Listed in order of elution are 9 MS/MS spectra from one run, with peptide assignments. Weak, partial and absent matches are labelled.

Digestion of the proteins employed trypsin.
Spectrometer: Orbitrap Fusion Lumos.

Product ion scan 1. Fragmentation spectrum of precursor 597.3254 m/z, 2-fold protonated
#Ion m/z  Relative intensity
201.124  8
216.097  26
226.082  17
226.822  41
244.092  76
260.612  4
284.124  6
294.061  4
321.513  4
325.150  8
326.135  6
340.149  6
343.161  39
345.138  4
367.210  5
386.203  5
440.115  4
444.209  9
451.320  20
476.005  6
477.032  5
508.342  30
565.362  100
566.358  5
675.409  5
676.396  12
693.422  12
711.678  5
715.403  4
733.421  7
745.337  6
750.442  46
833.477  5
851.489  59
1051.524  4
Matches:
1) NEVTGQGGK[TMTpro], probability 0.99
Theoretical neutral mass: 1192.6373 Da | Protein's organism: Bdellovibrio bacteriovorus | Stretches of unproven order: N1-E2
Peak assignments: 201.124 -> internal-VT, 216.097 -> a2, 226.082 -> b2-H2O, 244.092 -> b2, 325.150 -> b3-H2O, 326.135 -> b3-NH3, 343.161 -> b3, 367.210 -> y5-NH3^2, 386.203 -> internal-VTGQ, 444.209 -> b4, 451.320 -> y1, 508.342 -> y2, 565.362 -> y3, 675.409 -> y4-H2O, 676.396 -> y4-NH3, 693.422 -> y4, 733.421 -> y5-NH3, 750.442 -> y5, 833.477 -> y6-H2O, 851.489 -> y6

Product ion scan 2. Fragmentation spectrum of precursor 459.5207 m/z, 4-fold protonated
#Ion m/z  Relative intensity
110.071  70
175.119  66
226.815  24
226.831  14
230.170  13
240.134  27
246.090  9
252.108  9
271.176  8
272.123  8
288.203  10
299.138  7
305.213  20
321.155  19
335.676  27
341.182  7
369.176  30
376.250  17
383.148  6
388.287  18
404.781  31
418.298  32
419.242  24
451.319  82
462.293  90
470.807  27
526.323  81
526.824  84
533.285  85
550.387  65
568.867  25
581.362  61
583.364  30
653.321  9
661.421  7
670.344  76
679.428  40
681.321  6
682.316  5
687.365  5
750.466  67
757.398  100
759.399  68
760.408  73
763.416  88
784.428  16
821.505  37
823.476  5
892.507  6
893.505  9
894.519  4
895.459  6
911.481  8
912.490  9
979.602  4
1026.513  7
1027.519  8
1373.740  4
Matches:
1) [TMTpro]-AK[TMTpro]DQIHNMIR isolated at M+1, probability 0.99
Theoretical neutral mass: 1833.0540 Da | Protein's organism: Bdellovibrio bacteriovorus | Stretches of unproven order: none
Peak assignments: 110.071 -> immonium H, 175.119 -> y1, 271.176 -> y2-NH3, 288.203 -> y2, 305.213 -> cleaved tag, 335.676 -> y5^2, 376.250 -> b1, 383.148 -> internal-HNM, 404.781 -> b2^2, 419.242 -> y3, 462.293 -> b3^2, 526.323 -> b4^2, 526.824 -> b4^2 13C, 533.285 -> y4, 653.321 -> y5-NH3, 670.344 -> y5, 911.481 -> y7, 912.490 -> y7 13C, 1026.513 -> y8, 1027.519 -> y8 13C

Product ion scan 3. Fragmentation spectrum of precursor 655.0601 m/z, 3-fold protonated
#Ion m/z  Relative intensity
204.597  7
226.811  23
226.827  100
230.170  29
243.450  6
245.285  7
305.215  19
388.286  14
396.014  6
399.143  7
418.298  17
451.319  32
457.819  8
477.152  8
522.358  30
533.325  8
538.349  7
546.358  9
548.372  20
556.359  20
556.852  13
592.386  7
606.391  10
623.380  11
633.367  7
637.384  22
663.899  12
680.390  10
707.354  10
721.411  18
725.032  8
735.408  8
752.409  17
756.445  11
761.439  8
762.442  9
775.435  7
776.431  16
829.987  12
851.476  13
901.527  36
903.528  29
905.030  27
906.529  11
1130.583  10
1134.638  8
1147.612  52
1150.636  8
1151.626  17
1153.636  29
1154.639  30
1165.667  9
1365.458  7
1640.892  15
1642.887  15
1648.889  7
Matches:
1) [TMTpro]-FIDK[TMTpro]VN[Deamidated]DAK[TMTpro], probability 0.99
Theoretical neutral mass: 1962.1608 Da | Stretches of unproven order: I2-D3
Peak assignments: 305.215 -> cleaved tag, 451.319 -> y1, 522.358 -> y2, 556.852 -> b4^2, 606.391 -> b5^2, 637.384 -> y3, 663.899 -> b6^2, 680.390 -> b3, 721.411 -> b7^2, 752.409 -> y4, 756.445 -> y8^2, 851.476 -> y5

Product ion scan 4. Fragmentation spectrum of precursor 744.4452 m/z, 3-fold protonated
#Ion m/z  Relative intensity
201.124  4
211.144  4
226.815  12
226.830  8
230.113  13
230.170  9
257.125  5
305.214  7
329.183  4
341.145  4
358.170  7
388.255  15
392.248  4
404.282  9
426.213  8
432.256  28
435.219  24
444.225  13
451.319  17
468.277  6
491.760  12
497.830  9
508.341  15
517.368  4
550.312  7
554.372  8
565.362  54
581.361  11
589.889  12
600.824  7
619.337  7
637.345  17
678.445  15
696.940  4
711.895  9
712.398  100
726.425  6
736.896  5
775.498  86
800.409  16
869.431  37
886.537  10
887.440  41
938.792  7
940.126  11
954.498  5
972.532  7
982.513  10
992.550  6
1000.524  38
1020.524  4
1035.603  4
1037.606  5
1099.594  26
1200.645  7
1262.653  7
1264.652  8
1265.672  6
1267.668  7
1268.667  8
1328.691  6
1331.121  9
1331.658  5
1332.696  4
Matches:
1) [TMTpro]-K[TMTpro]GTVIAVDAN[Deamidated]AMK[TMTpro], probability 0.45
Peak assignments: 305.214 -> cleaved tag, 451.319 -> y1, 497.830 -> b4^2, 554.372 -> b5^2, 589.889 -> b6^2, 619.337 -> y9^2, 696.940 -> b8^2

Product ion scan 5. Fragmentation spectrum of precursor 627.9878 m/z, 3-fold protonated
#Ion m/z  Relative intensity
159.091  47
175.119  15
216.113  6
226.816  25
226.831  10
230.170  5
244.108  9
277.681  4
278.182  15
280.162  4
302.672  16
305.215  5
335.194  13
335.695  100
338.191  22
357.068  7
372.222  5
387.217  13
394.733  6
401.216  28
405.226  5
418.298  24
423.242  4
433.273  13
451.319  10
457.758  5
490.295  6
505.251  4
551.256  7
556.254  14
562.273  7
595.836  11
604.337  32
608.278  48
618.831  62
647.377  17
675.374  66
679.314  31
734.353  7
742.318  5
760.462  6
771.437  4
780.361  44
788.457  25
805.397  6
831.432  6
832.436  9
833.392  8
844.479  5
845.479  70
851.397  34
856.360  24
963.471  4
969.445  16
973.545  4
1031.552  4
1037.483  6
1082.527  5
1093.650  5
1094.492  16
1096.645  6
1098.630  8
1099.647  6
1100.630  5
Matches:
1) [TMTpro]-QGNALGWATAGGS[Formyl]GFR, probability 0.85
Theoretical neutral mass: 1880.9454 Da | Stretches of unproven order: G12-F15
Peak assignments: 159.091 -> immonium W, 175.119 -> y1, 216.113 -> internal-GW-CO, 244.108 -> internal-GW, 305.215 -> cleaved tag, 433.273 -> b1, 490.295 -> b2, 551.256 -> y5, 604.337 -> b3, 608.278 -> y6, 647.377 -> a4, 675.374 -> b4, 679.314 -> y7, 760.462 -> a5, 771.437 -> b5-NH3, 780.361 -> y8, 788.457 -> b5, 833.392 -> y9-H2O, 845.479 -> b6, 851.397 -> y9, 1031.552 -> b7, 1037.483 -> y10, 1094.492 -> y11

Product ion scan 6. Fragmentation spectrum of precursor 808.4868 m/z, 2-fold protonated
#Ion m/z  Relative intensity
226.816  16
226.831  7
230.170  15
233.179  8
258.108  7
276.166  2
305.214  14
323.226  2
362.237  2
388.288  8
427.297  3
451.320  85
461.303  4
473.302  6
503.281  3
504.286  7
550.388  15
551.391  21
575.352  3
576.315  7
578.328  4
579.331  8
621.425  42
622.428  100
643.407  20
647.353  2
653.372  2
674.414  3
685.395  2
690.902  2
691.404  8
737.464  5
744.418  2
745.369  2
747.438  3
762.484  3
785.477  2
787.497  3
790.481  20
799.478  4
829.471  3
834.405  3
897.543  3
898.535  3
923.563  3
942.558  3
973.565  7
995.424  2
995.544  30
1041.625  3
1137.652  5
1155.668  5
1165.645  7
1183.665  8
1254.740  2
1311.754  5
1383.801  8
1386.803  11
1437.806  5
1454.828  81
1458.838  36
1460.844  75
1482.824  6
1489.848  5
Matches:
1) [TMTpro]-GVNVLADAVK[TMTpro] and a sodium ion in place of a proton (+21.982 Da), position not fixed by the fragments, probability 0.90
Peak assignments: 305.214 -> cleaved tag, 362.237 -> b1, 451.320 -> y1, 461.303 -> b2, 550.388 -> y2, 575.352 -> b3, 578.328 -> y8^2, 621.425 -> y3, 674.414 -> b4, 787.497 -> b5, 799.478 -> parent-H2O^2, 829.471 -> y5, 942.558 -> y6, 995.544 -> b7, 1041.625 -> y7, 1137.652 -> y8-H2O, 1155.668 -> y8, 1165.645 -> b9, 1254.740 -> y9

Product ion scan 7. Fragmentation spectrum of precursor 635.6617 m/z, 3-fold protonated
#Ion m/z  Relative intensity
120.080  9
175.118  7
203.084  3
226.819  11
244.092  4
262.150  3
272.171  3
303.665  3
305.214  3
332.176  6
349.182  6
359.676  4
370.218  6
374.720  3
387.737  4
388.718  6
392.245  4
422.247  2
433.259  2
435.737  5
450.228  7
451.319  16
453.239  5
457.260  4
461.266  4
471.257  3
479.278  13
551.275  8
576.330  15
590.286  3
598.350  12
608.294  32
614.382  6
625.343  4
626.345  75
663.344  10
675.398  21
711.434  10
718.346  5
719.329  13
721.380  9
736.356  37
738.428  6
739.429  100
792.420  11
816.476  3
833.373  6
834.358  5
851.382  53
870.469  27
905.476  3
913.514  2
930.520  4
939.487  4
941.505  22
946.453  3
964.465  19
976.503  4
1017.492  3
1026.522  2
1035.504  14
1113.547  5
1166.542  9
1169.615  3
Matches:
1) [TMTpro]-SSFIMAIDQGTTSSR, probability 0.99
Theoretical neutral mass: 1903.9634 Da | Protein's organism: Bdellovibrio bacteriovorus | Stretches of unproven order: none
Peak assignments: 120.080 -> immonium F, 175.118 -> y1, 203.084 -> internal-MA, 244.092 -> internal-DQ, 262.150 -> y2, 305.214 -> cleaved tag, 349.182 -> y3, 359.676 -> y7-H2O^2, 392.245 -> b1, 450.228 -> y4, 461.266 -> b2-H2O, 479.278 -> b2, 551.275 -> y5, 590.286 -> y6-H2O, 598.350 -> a3, 608.294 -> y6, 626.345 -> b3, 711.434 -> a4, 718.346 -> y7-H2O, 719.329 -> y7-NH3, 736.356 -> y7, 739.429 -> b4, 833.373 -> y8-H2O, 834.358 -> y8-NH3, 851.382 -> y8, 870.469 -> b5, 913.514 -> a6, 941.505 -> b6, 946.453 -> y9-H2O, 964.465 -> y9, 1017.492 -> y10-H2O, 1035.504 -> y10, 1166.542 -> y11, 1169.615 -> b8

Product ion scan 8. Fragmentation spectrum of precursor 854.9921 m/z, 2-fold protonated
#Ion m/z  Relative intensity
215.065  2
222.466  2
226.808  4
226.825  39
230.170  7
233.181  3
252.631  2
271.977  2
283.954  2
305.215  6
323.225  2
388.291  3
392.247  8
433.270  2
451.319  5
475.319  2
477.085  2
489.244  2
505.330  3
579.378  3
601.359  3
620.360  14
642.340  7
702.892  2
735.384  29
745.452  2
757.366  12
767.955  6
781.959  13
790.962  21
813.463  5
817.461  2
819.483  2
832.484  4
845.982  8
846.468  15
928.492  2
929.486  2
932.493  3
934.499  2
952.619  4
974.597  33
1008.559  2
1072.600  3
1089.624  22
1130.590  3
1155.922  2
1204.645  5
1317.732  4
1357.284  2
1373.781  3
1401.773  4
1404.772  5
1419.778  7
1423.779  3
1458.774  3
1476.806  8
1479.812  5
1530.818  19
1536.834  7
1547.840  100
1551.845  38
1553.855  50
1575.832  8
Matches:
1) [TMTpro]-SLDDFLIK[TMTpro]Q with a sodium ion in place of a proton (+21.982 Da) (unlocalised), probability 0.90
Peak assignments: 305.215 -> cleaved tag, 392.247 -> b1, 505.330 -> b2, 579.378 -> y2, 620.360 -> b3, 757.366 -> b4, 781.959 -> b8^2, 845.982 -> parent-H2O^2, 846.468 -> parent-NH3^2, 952.619 -> y5, 1072.600 -> y6-NH3, 1089.624 -> y6, 1130.590 -> b7, 1204.645 -> y7, 1317.732 -> y8

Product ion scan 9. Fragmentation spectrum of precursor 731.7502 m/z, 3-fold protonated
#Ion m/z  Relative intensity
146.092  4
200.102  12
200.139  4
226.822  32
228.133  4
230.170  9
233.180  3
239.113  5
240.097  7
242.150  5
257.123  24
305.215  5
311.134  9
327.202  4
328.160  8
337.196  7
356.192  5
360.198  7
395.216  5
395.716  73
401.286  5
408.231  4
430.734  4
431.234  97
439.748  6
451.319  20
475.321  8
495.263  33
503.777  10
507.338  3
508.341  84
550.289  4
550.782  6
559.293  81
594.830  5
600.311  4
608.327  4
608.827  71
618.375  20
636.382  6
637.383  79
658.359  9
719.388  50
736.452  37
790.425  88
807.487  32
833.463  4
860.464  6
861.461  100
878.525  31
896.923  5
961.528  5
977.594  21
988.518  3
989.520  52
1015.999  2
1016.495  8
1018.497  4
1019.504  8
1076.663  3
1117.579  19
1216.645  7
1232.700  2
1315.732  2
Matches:
1) [TMTpro]-GLT[Formyl]DAAQQVVAAVEGK[TMTpro], probability 0.85
Theoretical neutral mass: 2192.2298 Da | Stretches of unproven order: G1-L2, T3-D4
Peak assignments: 200.102 -> internal-AQ, 200.139 -> internal-QV-CO, 228.133 -> internal-QV, 242.150 -> internal-VAA, 257.123 -> internal-QQ, 305.215 -> cleaved tag, 327.202 -> internal-QVV, 328.160 -> internal-AQQ, 356.192 -> internal-QQV, 451.319 -> y1, 475.321 -> b2, 508.341 -> y2, 637.383 -> y3, 719.388 -> b4, 736.452 -> y4, 790.425 -> b5, 807.487 -> y5, 833.463 -> a6, 861.461 -> b6, 878.525 -> y6, 961.528 -> a7, 977.594 -> y7, 989.520 -> b7, 1076.663 -> y8, 1117.579 -> b8, 1216.645 -> b9